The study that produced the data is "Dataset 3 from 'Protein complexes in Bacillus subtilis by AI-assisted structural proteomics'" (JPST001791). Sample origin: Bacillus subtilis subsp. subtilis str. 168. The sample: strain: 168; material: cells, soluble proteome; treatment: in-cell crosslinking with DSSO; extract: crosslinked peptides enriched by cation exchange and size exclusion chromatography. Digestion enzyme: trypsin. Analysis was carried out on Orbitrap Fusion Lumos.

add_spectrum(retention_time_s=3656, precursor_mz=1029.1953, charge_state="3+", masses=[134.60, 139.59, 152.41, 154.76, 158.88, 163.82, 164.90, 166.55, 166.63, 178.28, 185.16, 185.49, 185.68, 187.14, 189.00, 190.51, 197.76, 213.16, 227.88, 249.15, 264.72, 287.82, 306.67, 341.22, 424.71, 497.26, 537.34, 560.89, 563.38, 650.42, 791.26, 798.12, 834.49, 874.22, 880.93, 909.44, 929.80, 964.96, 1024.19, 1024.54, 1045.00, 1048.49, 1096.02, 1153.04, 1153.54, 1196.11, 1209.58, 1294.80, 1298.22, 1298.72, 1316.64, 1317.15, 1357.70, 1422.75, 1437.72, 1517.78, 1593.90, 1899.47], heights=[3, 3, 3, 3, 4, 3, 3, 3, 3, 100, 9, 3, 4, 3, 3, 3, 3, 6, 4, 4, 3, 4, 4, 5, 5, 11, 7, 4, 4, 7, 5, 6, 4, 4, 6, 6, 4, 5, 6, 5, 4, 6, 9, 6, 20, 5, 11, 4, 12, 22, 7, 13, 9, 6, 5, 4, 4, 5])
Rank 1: VLAGLTLLDTEQGNTGMPIIAEHVDGHQR
Posterior probability: 90%
Runners-up: n/a
Modified residues: none | Elemental formula: C132H217N39O44S | Monoisotopic mass: 3084.5662 Da | Matched intensity: 22% | Bonds covered: 9 of 28 | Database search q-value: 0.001 | Neutral mass: 3084.564 Da | Stretches of unproven order: V1-L2, A3-G4, T6-L7, D9-T10, E11-I20, A21-E22, H23-D25, G26-R29
Peak assignments: 185.16: a2, 213.16: b2, 341.22: b4, 424.71: y7²⁺, 497.26: y4, 537.34: b6-H2O, 650.42: b7-H2O, 1045.00: y19²⁺, 1048.49: y9, 1153.04: y21²⁺, 1209.58: y22²⁺, 1316.64: y24²⁺, 1317.15: y24²⁺+i